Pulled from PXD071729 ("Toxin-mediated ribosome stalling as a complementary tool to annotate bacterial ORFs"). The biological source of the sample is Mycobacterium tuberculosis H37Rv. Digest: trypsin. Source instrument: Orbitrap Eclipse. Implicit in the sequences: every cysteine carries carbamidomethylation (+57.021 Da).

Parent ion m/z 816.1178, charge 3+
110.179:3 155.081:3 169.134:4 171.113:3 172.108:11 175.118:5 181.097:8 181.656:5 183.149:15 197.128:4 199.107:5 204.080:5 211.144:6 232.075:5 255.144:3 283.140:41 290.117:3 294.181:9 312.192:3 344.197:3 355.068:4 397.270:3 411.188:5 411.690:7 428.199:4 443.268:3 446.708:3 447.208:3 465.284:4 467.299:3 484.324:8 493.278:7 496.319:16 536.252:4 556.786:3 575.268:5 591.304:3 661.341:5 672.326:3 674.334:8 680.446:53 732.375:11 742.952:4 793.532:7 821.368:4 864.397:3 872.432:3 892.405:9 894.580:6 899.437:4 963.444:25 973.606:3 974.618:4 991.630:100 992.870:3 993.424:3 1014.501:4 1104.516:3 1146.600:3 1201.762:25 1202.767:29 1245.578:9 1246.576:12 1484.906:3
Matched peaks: 991.630 [y9]; 680.446 [y6]; 283.140 [int. PGQ]; 1202.767 [y11 M+1]; 963.444 [b9]; 1201.762 [y11]; 496.319 [y9^2+]; 183.149 [int. PL-CO]; 1246.576 [b12 M+1]; 1245.578 [b12]; 892.405 [b8]; 294.181 [int. PVP]; 181.097 [int. PT-H2O]; 674.334 [b6]; 484.324 [y4]; 493.278 [int. PGQPL]; 793.532 [y7]; 211.144 [int. PL]; 894.580 [y8]; 175.118 [y1]; 204.080 [a2]; 199.107 [int. PT]; 575.268 [b5]; 661.341 [int. PVFVM(ox)A]; 232.075 [b2]; 197.128 [int. PV]; 821.368 [b7]; 169.134 [int. PV-CO]; 428.199 [b4]; 312.192 [int. LPT]; 155.081 [int. PG]; 467.299 [y4-NH3]; 171.113 [int. PT-CO]; 290.117 [int. M(ox)AA]; 443.268 [int. PVFV]; 397.270 [y7^2+]; 344.197 [int. PVF]
Assignment: CAPVFVM(ox)AAPGQPLPTLPVPVLR
Posterior probability: 99%
PTMs: oxidation on M7
Calculated monoisotopic mass: 2445.3276 Da
Share of listed intensity explained: 81%
Protein match: Probable molybdenum cofactor guanylyltransferase (mobA, P9WJQ9)
Measured neutral mass: 2445.332 Da
Order not shown by the fragments: C1-A2, P3-V4, P10-Q12, P13-L14, P18-V19, P20-L22